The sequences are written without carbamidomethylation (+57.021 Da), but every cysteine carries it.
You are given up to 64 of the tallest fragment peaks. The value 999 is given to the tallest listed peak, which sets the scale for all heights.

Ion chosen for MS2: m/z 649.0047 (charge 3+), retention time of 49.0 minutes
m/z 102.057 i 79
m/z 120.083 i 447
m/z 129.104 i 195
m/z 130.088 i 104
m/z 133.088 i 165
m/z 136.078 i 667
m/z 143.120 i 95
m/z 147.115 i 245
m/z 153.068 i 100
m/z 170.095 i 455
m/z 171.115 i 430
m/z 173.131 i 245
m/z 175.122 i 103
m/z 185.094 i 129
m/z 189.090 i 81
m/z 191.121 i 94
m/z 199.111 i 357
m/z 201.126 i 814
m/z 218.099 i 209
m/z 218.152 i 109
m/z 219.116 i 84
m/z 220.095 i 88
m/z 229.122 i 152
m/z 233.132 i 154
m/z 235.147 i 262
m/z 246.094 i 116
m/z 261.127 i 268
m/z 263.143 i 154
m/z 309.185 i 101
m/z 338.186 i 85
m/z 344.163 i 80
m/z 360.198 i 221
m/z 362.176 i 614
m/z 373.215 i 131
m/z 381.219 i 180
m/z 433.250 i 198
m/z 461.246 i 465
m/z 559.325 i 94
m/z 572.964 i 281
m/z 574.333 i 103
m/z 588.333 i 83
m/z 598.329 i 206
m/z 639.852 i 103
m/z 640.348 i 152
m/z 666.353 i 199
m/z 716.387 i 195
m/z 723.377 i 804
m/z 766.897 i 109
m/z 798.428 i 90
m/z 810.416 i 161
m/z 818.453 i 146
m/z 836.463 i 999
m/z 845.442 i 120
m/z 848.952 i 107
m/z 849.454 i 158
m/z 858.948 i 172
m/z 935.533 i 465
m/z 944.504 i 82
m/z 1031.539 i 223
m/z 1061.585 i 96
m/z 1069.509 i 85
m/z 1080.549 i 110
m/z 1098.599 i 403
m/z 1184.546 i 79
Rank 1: DIPSTADTLSVEQHLYR
Certainty: 99%
PTMs: none
Precursor error: +17.2 ppm
Share of listed intensity explained: 23%
Backbone bonds with an ion: 10 of 16
Source protein: TetR/AcrR family transcriptional regulator (CNY62_00560, A0A1D2LYN6)
Location: 81-97
Protein's organism: Brochothrix thermosphacta
Precursor neutral mass: 1943.992 Da
Residues the ladder does not order: D1-I2, T5-L9, H14-L15
Peak identities: imm E 102.057, imm Y 136.078, y1+ 175.122, a2+ 201.126, b2+ 229.122, y2+ 338.186, y15+++ 572.964, y4+ 588.333, y5+ 716.387, y13++ 766.897, y14++ 810.416, y6+ 845.442, y15++ 858.948, y7+ 944.504, y8+ 1031.539
Probable second peptide in the scan: TPYVIGGLDYAK [z=2] - y1+ 147.115, b2+ 199.111, y2+ 218.152, b3+ 362.176, y3+ 381.219, b4+ 461.246, b5+ 574.333, y6+ 666.353, y7+ 723.377, y8+ 836.463, y9+ 935.533, y10+ 1098.599

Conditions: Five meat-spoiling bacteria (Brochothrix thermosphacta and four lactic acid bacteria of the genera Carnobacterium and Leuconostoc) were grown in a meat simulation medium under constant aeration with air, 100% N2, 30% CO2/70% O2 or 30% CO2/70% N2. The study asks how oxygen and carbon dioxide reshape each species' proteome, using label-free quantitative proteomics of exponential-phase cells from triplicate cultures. Experimental condition: material: bacterial cells; medium: meat simulation medium; time: exponential growth phase. Cleavage enzyme: trypsin. For these measurements the instrument was Q Exactive HF-X and fragmentation was done by HCD.